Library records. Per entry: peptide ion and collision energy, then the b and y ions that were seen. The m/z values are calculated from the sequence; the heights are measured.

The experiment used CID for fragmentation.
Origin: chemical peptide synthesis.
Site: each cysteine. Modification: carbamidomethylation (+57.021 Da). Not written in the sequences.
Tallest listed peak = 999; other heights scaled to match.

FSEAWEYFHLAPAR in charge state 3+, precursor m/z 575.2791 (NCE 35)
207.627 ... 60 y4++
235.108 ... 100 b2+
332.698 ... 30 y6++
343.209 ... 60 y3+
364.150 ... 30 b3+
406.232 ... 40 y7++
414.246 ... 50 y4+
435.187 ... 80 b4+
487.764 ... 90 y8++
527.330 ... 30 y5+
552.285 ... 130 y9++
599.254 ... 20 b9++
621.267 ... 20 b5+
645.325 ... 320 y10++
664.389 ... 20 y6+
680.844 ... 539 y11++
691.314 ... 30 b11++
745.365 ... 999 y12++
750.309 ... 20 b6+
788.881 ... 360 y13++

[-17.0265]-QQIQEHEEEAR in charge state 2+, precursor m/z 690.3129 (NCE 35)
240.098 ... 120 b2+
246.156 ... 350 y2+
353.182 ... 170 b3+
375.199 ... 140 y3+
385.675 ... 80 y6++
450.196 ... 20 y7++
481.241 ... 50 b4+
503.217 ... 10 b8++
504.241 ... 320 y4+
514.226 ... 70 y8++
567.739 ... 10 b9++
570.768 ... 330 y9++
610.283 ... 120 b5+
633.284 ... 480 y5+
634.797 ... 130 y10++
747.342 ... 260 b6+
770.343 ... 999 y6+
876.385 ... 240 b7+
899.385 ... 719 y7+
1005.427 ... 190 b8+
1027.444 ... 240 y8+
1134.470 ... 490 b9+
1140.528 ... 20 y9+
1205.507 ... 100 b10+

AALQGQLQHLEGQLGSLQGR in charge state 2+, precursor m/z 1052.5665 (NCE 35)
360.199 ... 70 y3+
384.224 ... 30 b4+
441.246 ... 20 b5+
473.283 ... 80 y4+
560.315 ... 70 y5+
569.304 ... 50 b6+
617.337 ... 410 y6+
647.847 ... 40 y12++
682.388 ... 100 b7+
711.876 ... 10 y13++
730.421 ... 320 y7+
744.402 ... 20 b14++
768.418 ... 20 y14++
810.447 ... 70 b8+
832.447 ... 40 y15++
858.479 ... 110 y8+
860.958 ... 200 y16++
915.501 ... 999 y9+
924.987 ... 50 y17++
937.000 ... 20 b18++
947.506 ... 360 b9+
965.511 ... 20 b19++
981.529 ... 290 y18++
1017.048 ... 80 y19++
1044.543 ... 859 y10+
1060.590 ... 160 b10+
1157.627 ... 579 y11+
1189.632 ... 539 b11+
1246.654 ... 90 b12+
1294.686 ... 809 y12+
1374.712 ... 240 b13+
1422.745 ... 360 y13+
1487.797 ... 270 b14+
1535.829 ... 250 y14+
1544.818 ... 70 b15+
1631.850 ... 40 b16+
1663.887 ... 30 y15+
1720.909 ... 80 y16+
1744.934 ... 40 b17+
1872.993 ... 60 b18+
1930.014 ... 30 b19+

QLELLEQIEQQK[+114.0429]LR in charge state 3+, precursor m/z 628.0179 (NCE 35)
242.150 ... 60 b2+
265.674 ... 40 y3++
288.203 ... 230 y2+
329.703 ... 40 y4++
371.193 ... 160 b3+
393.733 ... 120 y5++
458.254 ... 200 y6++
484.277 ... 100 b4+
514.796 ... 410 y7++
530.341 ... 300 y3+
578.825 ... 509 y8++
597.361 ... 280 b5+
643.347 ... 999 y9++
658.399 ... 350 y4+
699.889 ... 999 y10++
726.403 ... 100 b6+
756.431 ... 430 y11++
786.458 ... 490 y5+
797.925 ... 90 b12++
820.952 ... 380 y12++
854.462 ... 160 b7+
877.494 ... 90 y13++
915.501 ... 330 y6+
967.546 ... 50 b8+
1028.585 ... 140 y7+
1096.589 ... 30 b9+
1156.643 ... 40 y8+
1224.647 ... 10 b10+

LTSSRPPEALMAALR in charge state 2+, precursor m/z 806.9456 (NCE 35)
359.240 ... 10 y3+
430.277 ... 20 y4+
486.271 ... 30 y9++
526.790 ... 70 b10++
534.797 ... 100 y10++
545.304 ... 290 b5+
561.318 ... 30 y5+
592.311 ... 40 b11++
612.848 ... 20 y11++
627.829 ... 80 b12++
642.357 ... 30 b6+
656.364 ... 40 y12++
663.348 ... 50 b13++
674.402 ... 20 y6+
699.880 ... 40 y13++
745.439 ... 200 y7+
750.404 ... 20 y14++
868.452 ... 150 b8+
874.482 ... 20 y8+
939.489 ... 30 b9+
971.534 ... 80 y9+
1052.573 ... 60 b10+
1068.587 ... 999 y10+
1183.614 ... 50 b11+
1254.651 ... 70 b12+
1311.720 ... 30 y12+
1325.688 ... 80 b13+
1438.772 ... 140 b14+

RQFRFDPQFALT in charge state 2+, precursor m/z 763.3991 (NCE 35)
425.720 ... 180 b6++
432.235 ... 10 b3+
451.255 ... 20 y4+
538.275 ... 20 b8++
588.336 ... 60 b4+
611.809 ... 30 b9++
647.328 ... 80 b10++
676.366 ... 619 y6+
703.870 ... 170 b11++
735.405 ... 30 b5+
791.393 ... 10 y7+
850.432 ... 999 b6+
1369.690 ... 10 y11+

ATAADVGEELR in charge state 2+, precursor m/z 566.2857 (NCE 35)
173.092 ... 20 b2+
175.119 ... 40 y1+
244.129 ... 40 b3+
288.203 ... 80 y2+
315.166 ... 80 b4+
351.693 ... 10 y6++
409.206 ... 20 y7++
417.246 ... 100 y3+
430.193 ... 140 b5+
444.725 ... 20 y8++
480.243 ... 220 y9++
529.262 ... 360 b6+
530.767 ... 140 y10++
546.288 ... 150 y4+
586.283 ... 70 b7+
603.310 ... 999 y5+
702.378 ... 330 y6+
715.326 ... 70 b8+
817.405 ... 450 y7+
844.368 ... 60 b9+
888.442 ... 230 y8+
957.452 ... 80 b10+
959.479 ... 280 y9+

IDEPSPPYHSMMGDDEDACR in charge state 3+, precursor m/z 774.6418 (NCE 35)
229.118 ... 20 b2+
358.161 ... 70 b3+
406.187 ... 20 y3+
469.169 ... 10 y8++
521.214 ... 40 y4+
534.690 ... 30 y9++
542.246 ... 30 b5+
600.210 ... 10 y10++
627.777 ... 20 b11++
643.726 ... 10 y11++
650.256 ... 60 y5+
693.297 ... 50 b12++
712.255 ... 30 y12++
721.808 ... 20 b13++
765.283 ... 130 y6+
836.835 ... 30 b15++
842.313 ... 40 y14++
880.310 ... 40 y7+
890.840 ... 380 y15++
901.356 ... 20 b16++
934.356 ... 90 y16++
937.332 ... 100 y8+
982.882 ... 999 y17++
1047.404 ... 100 y18++
1068.372 ... 40 y9+
1104.917 ... 100 y19++

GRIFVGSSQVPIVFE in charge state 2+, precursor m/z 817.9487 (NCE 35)
295.129 ... 80 y2+
394.197 ... 50 y3+
474.282 ... 20 b4+
564.812 ... 10 b11++
573.351 ... 60 b5+
604.334 ... 609 y5+
621.354 ... 80 b12++
630.372 ... 20 b6+
670.888 ... 380 b13++
703.403 ... 50 y6+
717.404 ... 30 b7+
744.422 ... 480 b14++
918.493 ... 20 y8+
932.495 ... 60 b9+
1031.563 ... 999 b10+
1062.547 ... 40 y10+
1161.615 ... 20 y11+
1241.700 ... 180 b12+
1340.769 ... 220 b13+

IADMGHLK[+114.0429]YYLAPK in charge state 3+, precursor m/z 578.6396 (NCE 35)
185.128 ... 30 b2+
300.155 ... 20 b3+
490.753 ... 30 b8++
555.321 ... 20 y8++
652.362 ... 90 y10++
717.882 ... 60 y11++
745.877 ... 20 b12++
754.413 ... 50 y6+
775.395 ... 999 y12++
810.914 ... 210 y13++

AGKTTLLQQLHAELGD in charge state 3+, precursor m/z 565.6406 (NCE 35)
191.066 ... 70 y2+
304.150 ... 100 y3+
407.245 ... 20 b8++
471.274 ... 30 b9++
504.230 ... 20 y5+
505.749 ... 20 y9++
527.816 ... 40 b10++
596.346 ... 20 b11++
631.864 ... 20 b12++
641.289 ... 20 y6+
685.424 ... 20 b7+
696.386 ... 769 b13++
752.928 ... 999 b14++
754.373 ... 210 y7+
781.438 ... 679 b15++
882.432 ... 20 y8+